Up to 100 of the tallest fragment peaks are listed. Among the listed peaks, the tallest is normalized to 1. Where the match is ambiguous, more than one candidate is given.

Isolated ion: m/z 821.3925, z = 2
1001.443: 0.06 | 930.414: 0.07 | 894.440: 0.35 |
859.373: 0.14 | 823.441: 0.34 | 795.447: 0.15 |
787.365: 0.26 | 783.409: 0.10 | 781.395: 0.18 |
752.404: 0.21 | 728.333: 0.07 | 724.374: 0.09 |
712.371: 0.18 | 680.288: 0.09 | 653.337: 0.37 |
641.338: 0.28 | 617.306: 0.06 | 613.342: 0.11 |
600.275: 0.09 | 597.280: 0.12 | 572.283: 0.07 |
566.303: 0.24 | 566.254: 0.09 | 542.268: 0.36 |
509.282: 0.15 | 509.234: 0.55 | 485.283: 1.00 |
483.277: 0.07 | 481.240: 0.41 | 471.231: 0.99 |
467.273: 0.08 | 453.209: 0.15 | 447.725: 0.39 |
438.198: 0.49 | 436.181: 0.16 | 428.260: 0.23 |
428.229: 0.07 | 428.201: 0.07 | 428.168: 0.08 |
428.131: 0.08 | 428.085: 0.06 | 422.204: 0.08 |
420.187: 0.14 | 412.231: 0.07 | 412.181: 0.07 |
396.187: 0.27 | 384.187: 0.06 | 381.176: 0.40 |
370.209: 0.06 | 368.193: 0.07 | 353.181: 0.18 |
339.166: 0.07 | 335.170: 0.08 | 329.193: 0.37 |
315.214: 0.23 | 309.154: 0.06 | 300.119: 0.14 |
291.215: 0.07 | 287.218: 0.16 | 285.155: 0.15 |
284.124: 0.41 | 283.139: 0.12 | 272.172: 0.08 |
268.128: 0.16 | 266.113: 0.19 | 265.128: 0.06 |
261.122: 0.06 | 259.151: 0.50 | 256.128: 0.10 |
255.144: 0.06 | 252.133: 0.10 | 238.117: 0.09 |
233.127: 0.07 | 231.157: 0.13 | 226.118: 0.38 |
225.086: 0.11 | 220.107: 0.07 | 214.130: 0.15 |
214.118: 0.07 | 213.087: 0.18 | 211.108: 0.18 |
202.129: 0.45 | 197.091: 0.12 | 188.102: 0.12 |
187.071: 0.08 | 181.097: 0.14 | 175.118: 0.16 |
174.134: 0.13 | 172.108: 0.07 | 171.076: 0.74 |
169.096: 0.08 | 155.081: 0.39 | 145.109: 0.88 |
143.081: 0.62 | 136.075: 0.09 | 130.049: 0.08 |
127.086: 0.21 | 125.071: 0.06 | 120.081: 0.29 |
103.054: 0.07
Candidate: (+144.10)-NPDAVAAPYC(+57.02)YTR (99%)
PTMs: an iTRAQ 4-plex tag on the N-terminus and carbamidomethylation on C10
Elemental formula: C69[13C]3H108N19[15N]O22S
Precursor error: -2.1 ppm
Protein match: Apolipoprotein(a) (LPA, P08519)
Protein's organism: Homo sapiens
Measured neutral mass: 1640.770 Da
Ions assigned:
471.23	b3
145.11	whole tag
259.15	b1
542.27	b4
641.34	b5
712.37	b6
175.12	y1
859.37	y6
231.16	a1
613.34	a5
783.41	b7
136.08	imm Y
422.20	y3-NH3
930.41	y7
1001.44	y8

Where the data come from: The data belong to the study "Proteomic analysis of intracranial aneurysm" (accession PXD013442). In terms of species, the sample is from Homo sapiens. Pooled tissue disrupted in liquid nitrogen, lysed in 0.5% SDS/100 mM TEAB, BCA assay; serum pooled and depleted with MARS-14 column; iTRAQ labelling; LC-MS/MS on LTQ Orbitrap. Conditions of this sample: material: brain vessel tissue; groups in itraq mix: control and three intracranial aneurysm subgroups (pooled). Protease used: trypsin. The mass spectrometer used was LTQ Orbitrap, with HCD as the fragmentation method.